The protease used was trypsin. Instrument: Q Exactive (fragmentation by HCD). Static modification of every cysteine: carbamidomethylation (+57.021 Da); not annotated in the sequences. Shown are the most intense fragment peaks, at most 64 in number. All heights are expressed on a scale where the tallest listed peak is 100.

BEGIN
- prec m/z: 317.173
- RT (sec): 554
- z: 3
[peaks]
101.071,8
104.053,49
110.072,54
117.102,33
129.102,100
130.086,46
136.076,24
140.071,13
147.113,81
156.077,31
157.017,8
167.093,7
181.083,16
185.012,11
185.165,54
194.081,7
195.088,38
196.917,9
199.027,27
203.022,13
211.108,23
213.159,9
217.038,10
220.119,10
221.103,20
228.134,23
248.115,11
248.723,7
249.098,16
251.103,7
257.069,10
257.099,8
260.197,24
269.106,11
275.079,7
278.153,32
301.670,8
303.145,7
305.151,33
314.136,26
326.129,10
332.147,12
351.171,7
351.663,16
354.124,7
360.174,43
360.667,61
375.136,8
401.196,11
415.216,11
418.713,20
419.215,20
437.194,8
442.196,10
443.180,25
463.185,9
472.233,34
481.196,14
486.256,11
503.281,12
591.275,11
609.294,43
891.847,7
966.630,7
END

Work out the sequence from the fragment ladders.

The precursor sits at m/z 317.173 with charge 3+, so the neutral mass is 948.497 Da.

Reading the y ions from the C-terminus, with water plus a proton (19.018) as the start:
y1 147.113: +128.095 = K
y2 278.153: +131.040 = M
y3 415.216: +137.063 = H
y4 472.233: +57.017 = G
y5 609.294: +137.061 = H
Remainder from the last y ion to MH+: 340.21 = a gap, not read here

Sequence with mass gaps: [340.21 Da]HGHMK.

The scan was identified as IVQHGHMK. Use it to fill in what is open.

IVQ accounts for the 340.21 gap (calc. 340.211).
Total: 948.496 Da calculated, 948.497 Da from the precursor.

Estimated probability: 0.99
Assignments:
y1-H2O 129.102
y1 147.113
y6-NH3(2+) 360.667
immonium H 110.072
a2 185.165
immonium M 104.053
y1-NH3 130.086
y5 609.294
y4 472.233
y5(2+) 305.151
y2 278.153
y7(2+) iso1 419.215
y7(2+) 418.713
int(HGH) 332.147
y3 415.216
int(GHM) 326.129
int(HGHM) 463.185
b2 213.159
immonium Q 101.071